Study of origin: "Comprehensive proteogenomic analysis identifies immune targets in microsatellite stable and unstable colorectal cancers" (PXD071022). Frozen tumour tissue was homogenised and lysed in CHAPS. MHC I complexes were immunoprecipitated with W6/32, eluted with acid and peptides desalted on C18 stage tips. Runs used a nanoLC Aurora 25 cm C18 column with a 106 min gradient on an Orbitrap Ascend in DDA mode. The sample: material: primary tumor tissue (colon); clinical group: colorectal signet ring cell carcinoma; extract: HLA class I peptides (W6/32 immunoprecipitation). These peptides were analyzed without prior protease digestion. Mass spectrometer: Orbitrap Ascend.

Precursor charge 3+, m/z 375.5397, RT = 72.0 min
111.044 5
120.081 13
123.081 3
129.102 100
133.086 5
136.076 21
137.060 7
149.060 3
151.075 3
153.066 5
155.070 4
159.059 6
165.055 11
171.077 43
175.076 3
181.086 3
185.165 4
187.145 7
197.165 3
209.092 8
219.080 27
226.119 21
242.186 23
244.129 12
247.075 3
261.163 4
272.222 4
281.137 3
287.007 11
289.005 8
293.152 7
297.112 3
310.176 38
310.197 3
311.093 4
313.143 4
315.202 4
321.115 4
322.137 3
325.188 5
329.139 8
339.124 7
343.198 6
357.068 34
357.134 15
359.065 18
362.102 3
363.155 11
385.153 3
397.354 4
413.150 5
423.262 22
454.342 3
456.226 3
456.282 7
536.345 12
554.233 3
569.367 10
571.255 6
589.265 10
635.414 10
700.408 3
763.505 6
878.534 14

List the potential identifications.
DMDKVLLKY
Confidence: 99%

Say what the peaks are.
136.076 imm. Y; 219.080 a2; 247.075 b2; 293.152 y2-NH3; 310.176 y2; 343.198 DKV internal; 362.102 b3; 423.262 y3; 454.342 KVLL internal; 456.282 DKVL internal; 536.345 y4; 571.255 b5-H2O; 589.265 b5; 635.414 y5; 763.505 y6; 878.534 y7

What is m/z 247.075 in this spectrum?
That's b2 at m/z 247.075, in other words the first 2 residues (DM), charge 1+.

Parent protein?
Myocyte-specific enhancer factor 2A (MEF2A, Q02078), residues 61 to 69 (shared; other genes: 2).

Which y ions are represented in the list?
y2, y3, y4, y5, y6 and y7.